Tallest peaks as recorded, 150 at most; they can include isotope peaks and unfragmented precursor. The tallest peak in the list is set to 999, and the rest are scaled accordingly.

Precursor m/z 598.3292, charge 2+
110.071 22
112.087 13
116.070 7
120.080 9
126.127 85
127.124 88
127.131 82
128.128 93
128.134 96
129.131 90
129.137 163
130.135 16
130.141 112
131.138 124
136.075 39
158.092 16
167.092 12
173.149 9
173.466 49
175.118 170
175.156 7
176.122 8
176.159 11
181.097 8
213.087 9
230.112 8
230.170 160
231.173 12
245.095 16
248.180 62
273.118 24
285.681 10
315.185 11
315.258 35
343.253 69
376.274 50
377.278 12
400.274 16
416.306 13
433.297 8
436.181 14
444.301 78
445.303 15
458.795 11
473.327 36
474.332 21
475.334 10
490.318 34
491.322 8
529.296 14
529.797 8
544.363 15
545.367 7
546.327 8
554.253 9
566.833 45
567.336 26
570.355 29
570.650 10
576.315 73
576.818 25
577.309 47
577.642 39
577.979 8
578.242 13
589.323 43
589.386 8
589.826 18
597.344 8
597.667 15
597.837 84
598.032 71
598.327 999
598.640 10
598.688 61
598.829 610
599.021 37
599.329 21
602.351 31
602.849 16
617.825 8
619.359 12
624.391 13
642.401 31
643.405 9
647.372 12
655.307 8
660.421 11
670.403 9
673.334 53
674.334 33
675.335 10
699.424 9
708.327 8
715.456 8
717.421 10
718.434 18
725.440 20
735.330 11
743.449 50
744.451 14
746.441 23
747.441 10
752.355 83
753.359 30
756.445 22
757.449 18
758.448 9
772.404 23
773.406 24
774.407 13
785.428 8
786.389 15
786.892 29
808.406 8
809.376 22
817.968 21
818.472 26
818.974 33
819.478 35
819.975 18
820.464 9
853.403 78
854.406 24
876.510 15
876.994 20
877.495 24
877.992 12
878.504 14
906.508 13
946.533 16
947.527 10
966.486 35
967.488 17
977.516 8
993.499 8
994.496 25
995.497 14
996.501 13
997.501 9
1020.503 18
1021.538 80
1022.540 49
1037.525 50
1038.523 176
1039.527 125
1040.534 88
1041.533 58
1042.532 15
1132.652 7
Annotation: y1 (175.12) | y4 (554.25) | y5 (655.31) | y6 (752.36) | y7 (853.40) | b1 (343.25) | b2 (444.30) | b4 (642.40) | b5 (743.45) | b6 (906.51) | b7 (1021.54) | y1-NH3 (158.09) | y2-NH3 (273.12) | y3-NH3 (436.18) | y6-NH3 (735.33) | b4-H2O (624.39) | b5-H2O (725.44) | a1 (315.26) | a2 (416.31) | a5 (715.46) | p-H2O 2+ (589.32) | p 2+ (598.33) | int(PTTYD) (578.24) | immonium R-NH3 (112.09) | immonium Y (136.08) | whole tag (230.17) | reporter (126.13) | reporter (127.12) | reporter (127.13) | reporter (128.13) | reporter (128.13) | reporter (129.13) | reporter (129.14) | reporter (130.14) | reporter (130.14) | reporter (131.14) | y1 M+1 (176.12) | whole tag M+1 (231.17) | b2 M+1 (445.30) | p-H2O 2+ M+1 (589.83) | p 2+ M+1 (598.83) | p 2+ M+2 (599.33) | b4 M+1 (643.41) | b5 M+1 (744.45) | y6 M+1 (753.36) | y7 M+1 (854.41) | b7 M+1 (1022.54)
Matches: {"[+229.1629]-LTPTTYDR": 0.99}
Mods: a TMT 6/10/11-plex tag on the N-terminus
Elemental formula: C50[13C]4H87N12[15N]O17
Calculated monoisotopic mass: 1194.6447 Da
Mass error: -0.7 ppm
Share of listed intensity explained: 61%
Measured neutral mass: 1194.644 Da
Order taken from the database: none

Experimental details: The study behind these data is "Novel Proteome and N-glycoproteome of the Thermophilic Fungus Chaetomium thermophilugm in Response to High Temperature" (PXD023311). Sample source (organism): Thermochaetoides thermophila. Sample details: strain: CGMCC 3.17990; material: mycelium; medium: CCM medium; time: 3 days growth; temperature: 30, 50 and 55 °C mixed in one TMT set; fraction: 4. Proteins were proteolysed with trypsin. Run on Q Exactive Plus, fragmented with HCD.